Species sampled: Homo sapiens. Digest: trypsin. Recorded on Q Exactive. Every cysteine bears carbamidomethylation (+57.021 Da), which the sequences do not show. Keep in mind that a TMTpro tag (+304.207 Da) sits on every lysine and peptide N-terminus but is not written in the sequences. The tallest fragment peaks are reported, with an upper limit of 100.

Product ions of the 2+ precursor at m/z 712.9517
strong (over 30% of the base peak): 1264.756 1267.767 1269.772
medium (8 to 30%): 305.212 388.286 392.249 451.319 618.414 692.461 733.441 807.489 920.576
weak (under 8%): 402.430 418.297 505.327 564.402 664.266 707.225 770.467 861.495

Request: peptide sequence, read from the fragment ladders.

With m/z 712.9517 and charge 2+, the precursor has a neutral mass of 1423.889 Da.

Take water plus a proton (19.018) as the start and read the y series from the C-terminus:
y1 451.319: +432.301 = K(+304.21)
y2 564.402: +113.083 = L/I
y3 692.461: +128.059 = Q
y4 807.489: +115.028 = D
y5 920.576: +113.087 = L/I
End of the y ladder to MH+: 504.32 = tentatively L/I + S, or T + V, after taking off the terminal +304.21, order unknown

b ions in order from the N-terminus, measured from a proton (1.007):
b1 392.249: +391.242 = S with the terminal +304.21
b2 505.327: +113.078 = L/I
b3 618.414: +113.087 = L/I
b4 733.441: +115.027 = D
b5 861.495: +128.054 = Q
From: last b ion; to: whole peptide (MH+ - H2O); difference: 545.39 = tentatively K(+304.21) + L/I, order unknown

The sequence assigned to this spectrum is SLLDQLK, and its computed mass is 1423.890 Da. Caveat: nothing in these steps tells L from I.

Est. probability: 0.99
Peak annotations:
mz,ion
305.212,cleaved tag
392.249,b1
451.319,y1
505.327,b2
564.402,y2
618.414,b3
692.461,y3
733.441,b4
807.489,y4
861.495,b5
920.576,y5